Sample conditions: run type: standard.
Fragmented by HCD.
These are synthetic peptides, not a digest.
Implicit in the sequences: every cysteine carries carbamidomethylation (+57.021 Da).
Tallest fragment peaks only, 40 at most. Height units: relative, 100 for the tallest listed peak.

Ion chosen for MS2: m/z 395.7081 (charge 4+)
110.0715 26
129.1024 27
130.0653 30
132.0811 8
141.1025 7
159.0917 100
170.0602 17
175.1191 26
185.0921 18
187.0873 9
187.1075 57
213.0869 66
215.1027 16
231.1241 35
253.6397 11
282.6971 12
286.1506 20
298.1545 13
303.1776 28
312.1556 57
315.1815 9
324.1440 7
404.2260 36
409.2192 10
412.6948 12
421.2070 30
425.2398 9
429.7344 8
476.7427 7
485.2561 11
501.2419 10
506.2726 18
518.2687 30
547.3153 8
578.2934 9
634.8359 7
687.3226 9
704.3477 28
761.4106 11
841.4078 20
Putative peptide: PDVLWKHWNTQR
Match confidence: secure, 99%
PTMs: none | Matched intensity: 75% | Cleavages seen: 10 of 11 | Residues whose order the peaks leave open: P1-D2
Fragment matches:
  110.0715 immonium H
  159.0917 immonium W
  175.1191 y1
  185.0921 a2
  187.1075 int DV-CO
  213.0869 b2
  215.1027 int DV
  286.1506 y2-NH3
  303.1776 y2
  312.1556 b3
  315.1815 int WK
  324.1440 int HW
  404.2260 y3
  412.6948 y6-NH3++
  421.2070 y6++
  425.2398 b4
  429.7344 b7-H2O++
  476.7427 y7-NH3++
  485.2561 y7++
  501.2419 y4-NH3
  518.2687 y4
  578.2934 y8++
  634.8359 y9++
  687.3226 y5-NH3
  704.3477 y5
  841.4078 y6